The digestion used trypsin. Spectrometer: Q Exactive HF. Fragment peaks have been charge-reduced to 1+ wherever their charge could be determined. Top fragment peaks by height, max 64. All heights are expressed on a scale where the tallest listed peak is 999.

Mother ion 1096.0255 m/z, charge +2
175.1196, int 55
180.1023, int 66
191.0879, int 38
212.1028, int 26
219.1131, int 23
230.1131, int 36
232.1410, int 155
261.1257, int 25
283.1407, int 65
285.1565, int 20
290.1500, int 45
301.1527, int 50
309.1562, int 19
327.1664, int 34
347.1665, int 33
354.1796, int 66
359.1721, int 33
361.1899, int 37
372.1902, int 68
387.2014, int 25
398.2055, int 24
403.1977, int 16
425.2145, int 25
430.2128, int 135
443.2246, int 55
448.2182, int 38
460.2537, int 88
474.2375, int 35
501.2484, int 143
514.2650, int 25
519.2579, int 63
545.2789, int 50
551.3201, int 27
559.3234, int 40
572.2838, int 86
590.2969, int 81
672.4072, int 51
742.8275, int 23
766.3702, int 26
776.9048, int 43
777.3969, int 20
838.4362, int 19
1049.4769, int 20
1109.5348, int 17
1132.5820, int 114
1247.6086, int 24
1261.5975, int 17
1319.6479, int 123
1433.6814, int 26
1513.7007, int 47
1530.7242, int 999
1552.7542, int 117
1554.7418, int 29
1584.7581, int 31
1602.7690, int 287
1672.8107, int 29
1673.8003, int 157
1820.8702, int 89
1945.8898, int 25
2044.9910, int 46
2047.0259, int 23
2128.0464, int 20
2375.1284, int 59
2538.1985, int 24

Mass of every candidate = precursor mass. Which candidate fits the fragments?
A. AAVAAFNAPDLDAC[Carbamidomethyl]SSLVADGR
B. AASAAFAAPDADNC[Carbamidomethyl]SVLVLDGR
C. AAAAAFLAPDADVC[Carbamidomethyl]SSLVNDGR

Select B (AASAAFAAPDADNC[Carbamidomethyl]SVLVLDGR).

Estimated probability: 99%
Explained peaks:
m/z 175.1196: y1
m/z 212.1028: b3-H2O
m/z 219.1131: AF internal
m/z 230.1131: b3
m/z 232.1410: y2
m/z 283.1407: b4-H2O
m/z 290.1500: AAF internal
m/z 301.1527: b4
m/z 347.1665: y3
m/z 354.1796: b5-H2O
m/z 361.1899: AAFA internal
m/z 372.1902: b5
m/z 387.2014: FAAP internal
m/z 443.2246: y4-NH3
m/z 460.2537: y4
m/z 501.2484: b6-H2O
m/z 519.2579: b6
m/z 559.3234: y5
m/z 572.2838: b7-H2O
m/z 590.2969: b7
m/z 672.4072: y6
m/z 1132.5820: y10
m/z 1247.6086: y11
m/z 1433.6814: y13
m/z 1513.7007: y14-NH3
m/z 1530.7242: y14
m/z 1584.7581: y15-NH3
m/z 1672.8107: y16